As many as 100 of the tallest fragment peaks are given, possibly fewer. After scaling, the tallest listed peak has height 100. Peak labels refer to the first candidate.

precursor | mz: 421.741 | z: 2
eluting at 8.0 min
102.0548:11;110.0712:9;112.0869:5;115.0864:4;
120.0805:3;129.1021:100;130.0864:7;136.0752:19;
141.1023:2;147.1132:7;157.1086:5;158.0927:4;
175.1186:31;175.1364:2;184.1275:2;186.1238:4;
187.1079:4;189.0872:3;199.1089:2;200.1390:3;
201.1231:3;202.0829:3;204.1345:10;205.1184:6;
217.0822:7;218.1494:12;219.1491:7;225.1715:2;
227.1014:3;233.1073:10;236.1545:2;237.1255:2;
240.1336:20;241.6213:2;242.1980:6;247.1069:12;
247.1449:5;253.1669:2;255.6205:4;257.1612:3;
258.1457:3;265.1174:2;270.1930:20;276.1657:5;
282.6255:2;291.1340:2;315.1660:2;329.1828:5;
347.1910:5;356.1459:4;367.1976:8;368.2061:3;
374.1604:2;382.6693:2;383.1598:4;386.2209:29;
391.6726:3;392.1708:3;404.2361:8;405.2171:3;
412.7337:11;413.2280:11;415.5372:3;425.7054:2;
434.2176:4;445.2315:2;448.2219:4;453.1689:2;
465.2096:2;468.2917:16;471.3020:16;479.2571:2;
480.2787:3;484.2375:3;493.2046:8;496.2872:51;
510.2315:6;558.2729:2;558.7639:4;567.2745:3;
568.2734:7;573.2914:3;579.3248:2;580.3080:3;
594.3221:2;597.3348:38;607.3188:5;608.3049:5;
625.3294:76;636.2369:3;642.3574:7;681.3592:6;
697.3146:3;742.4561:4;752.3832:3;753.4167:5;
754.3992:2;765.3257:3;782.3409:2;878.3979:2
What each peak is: {"218.1494": "y2+", "347.1910": "y3+", "573.2914": "y5+", "270.1930": "b2+", "496.2872": "b4+", "625.3294": "b5+", "753.4167": "b6+", "200.1390": "y2-H2O+", "201.1231": "y2-NH3+", "329.1828": "y3-H2O+", "253.1669": "b2-NH3+", "479.2571": "b4-NH3+", "240.1336": "b4-NH3++", "607.3188": "b5-H2O+", "608.3049": "b5-NH3+", "368.2061": "b6-H2O++", "242.1980": "a2+", "468.2917": "a4+", "597.3348": "a5+", "412.7337": "precursor-H2O++", "413.2280": "precursor-NH3++", "356.1459": "int PEE", "484.2375": "int PEEK", "102.0548": "immonium E", "112.0869": "immonium R-NH3"}
Call: RIPEEKA (very likely)
Formula: C36H63N11O12
Calculated mass: 841.4658 Da
Protein: Two component transcriptional regulator, winged helix family (Amuc_1110, B2UR51)
Location: 228-234
Protein's organism: Akkermansia muciniphila

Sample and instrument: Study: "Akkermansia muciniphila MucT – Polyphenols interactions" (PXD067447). Derived from Akkermansia muciniphila ATCC BAA-835. Conditions of this sample: strain: MucT (ATCC BAA-835); material: cells; medium: basal medium; treatment: vehicle control; time: 21 h. For digestion, trypsin was used. The instrument in this experiment was Orbitrap Exploris 480; ions were fragmented by HCD.